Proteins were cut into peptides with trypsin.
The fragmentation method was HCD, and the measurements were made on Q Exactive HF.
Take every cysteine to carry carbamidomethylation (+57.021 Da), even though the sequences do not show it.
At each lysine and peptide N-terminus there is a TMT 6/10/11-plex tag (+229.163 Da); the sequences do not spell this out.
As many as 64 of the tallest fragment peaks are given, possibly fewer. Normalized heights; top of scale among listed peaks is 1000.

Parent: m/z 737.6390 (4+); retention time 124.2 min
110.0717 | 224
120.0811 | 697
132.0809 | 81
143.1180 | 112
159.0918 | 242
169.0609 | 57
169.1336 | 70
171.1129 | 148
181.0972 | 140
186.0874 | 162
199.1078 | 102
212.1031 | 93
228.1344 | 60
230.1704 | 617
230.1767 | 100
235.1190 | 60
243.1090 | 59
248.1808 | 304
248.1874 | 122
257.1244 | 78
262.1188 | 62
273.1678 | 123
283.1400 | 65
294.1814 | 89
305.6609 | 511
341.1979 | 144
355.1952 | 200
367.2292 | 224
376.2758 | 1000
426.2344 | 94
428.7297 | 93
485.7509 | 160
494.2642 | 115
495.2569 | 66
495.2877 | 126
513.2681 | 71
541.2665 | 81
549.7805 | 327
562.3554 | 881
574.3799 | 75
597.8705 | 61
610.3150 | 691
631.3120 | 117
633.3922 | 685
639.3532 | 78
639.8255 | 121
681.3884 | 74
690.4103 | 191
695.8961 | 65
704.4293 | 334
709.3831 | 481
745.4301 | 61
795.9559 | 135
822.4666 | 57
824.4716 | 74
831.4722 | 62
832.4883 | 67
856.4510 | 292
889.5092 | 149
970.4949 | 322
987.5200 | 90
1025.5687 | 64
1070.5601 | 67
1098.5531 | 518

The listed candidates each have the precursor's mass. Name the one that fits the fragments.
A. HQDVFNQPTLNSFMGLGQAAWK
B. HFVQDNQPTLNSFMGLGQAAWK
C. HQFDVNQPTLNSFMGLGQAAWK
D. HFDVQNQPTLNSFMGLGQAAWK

Choice A, HQDVFNQPTLNSFMGLGQAAWK. Matched b and y ions by option: 18 for A, 13 for B, 14 for C and 13 for D.

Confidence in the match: firm
Fragment annotation: y(1) = 376.2758 | y(2) = 562.3554 | Imm-F = 120.0811 | b(3) = 610.3150 | y(3) = 633.3922 | tag ion = 230.1704 | b(7) = 1098.5531 | b(3)++ = 305.6609 | b(4) = 709.3831 | y(4) = 704.4293 | b(7)++ = 549.7805 | b(6) = 970.4949 | b(5) = 856.4510 | Imm-W = 159.0918 | Imm-H = 110.0717 | b(1) = 367.2292 | b(4)++ = 355.1952 | int GQ = 186.0874 | b(6)++ = 485.7509 | y(6) = 889.5092 | int GL = 171.1129 | int PT-H2O = 181.0972 | b(2) = 495.2877 | y(2)-NH3++ = 273.1678 | b(9)-H2O++ = 639.8255 | int GL-CO = 143.1180 | int PT = 199.1078 | int PTLN = 426.2344 | b(5)++ = 428.7297 | b(7)-NH3++ = 541.2665 | int GQA = 257.1244 | a(4) = 681.3884 | int PTLNS = 513.2681 | y(5) = 832.4883 | a(7) = 1070.5601 | int FN = 262.1188 | int LN = 228.1344 | int NQ = 243.1090